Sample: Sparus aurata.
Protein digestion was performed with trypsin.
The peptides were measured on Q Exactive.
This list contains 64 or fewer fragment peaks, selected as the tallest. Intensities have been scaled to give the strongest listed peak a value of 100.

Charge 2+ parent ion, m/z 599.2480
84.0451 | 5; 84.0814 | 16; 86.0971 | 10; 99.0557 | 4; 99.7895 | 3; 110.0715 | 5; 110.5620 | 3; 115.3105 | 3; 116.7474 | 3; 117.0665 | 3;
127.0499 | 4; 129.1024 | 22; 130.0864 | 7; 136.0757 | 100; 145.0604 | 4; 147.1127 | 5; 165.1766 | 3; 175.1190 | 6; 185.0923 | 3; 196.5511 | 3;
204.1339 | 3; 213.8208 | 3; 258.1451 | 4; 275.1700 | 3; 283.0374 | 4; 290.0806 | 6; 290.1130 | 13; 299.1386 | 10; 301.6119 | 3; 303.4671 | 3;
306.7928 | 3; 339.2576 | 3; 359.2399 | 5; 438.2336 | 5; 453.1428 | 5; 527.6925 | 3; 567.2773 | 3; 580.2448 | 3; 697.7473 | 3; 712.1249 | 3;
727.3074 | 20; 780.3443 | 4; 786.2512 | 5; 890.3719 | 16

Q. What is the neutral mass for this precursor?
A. Subtract 1.00728 from the m/z and multiply the result by 2: 1196.481 Da.

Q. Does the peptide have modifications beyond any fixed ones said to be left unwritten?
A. Yes, it has carbamidomethylation on C5.

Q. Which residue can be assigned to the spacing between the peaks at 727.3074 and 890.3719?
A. The separation is 163.0645, consistent with tyrosine (Y) at residue mass 163.0633.

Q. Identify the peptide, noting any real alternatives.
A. GSYYC[+57.0215]EYQK (prob. 99%)

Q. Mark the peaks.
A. 84.0451 imm E-H2O | 84.0814 imm K-NH3 | 117.0665 a2 | 127.0499 b2-H2O | 129.1024 y1-H2O | 130.0864 y1-NH3 | 136.0757 imm Y | 145.0604 b2 | 147.1127 y1 | 258.1451 y2-NH3 | 275.1700 y2 | 290.0806 internal-C[+57.0215]E | 290.1130 b3-H2O | 438.2336 y3 | 453.1428 internal-YC[+57.0215]E | 567.2773 y4 | 727.3074 y5 | 890.3719 y6

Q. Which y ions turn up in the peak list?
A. y1, y2, y3, y4, y5 and y6.

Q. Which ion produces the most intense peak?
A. The peak at m/z 136.0757 comes from imm Y, that is, the immonium ion of tyrosine.

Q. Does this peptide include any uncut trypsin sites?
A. The peptide contains none.

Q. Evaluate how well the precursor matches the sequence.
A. The deviation from the calculated m/z of 599.2477 is +0.5 ppm.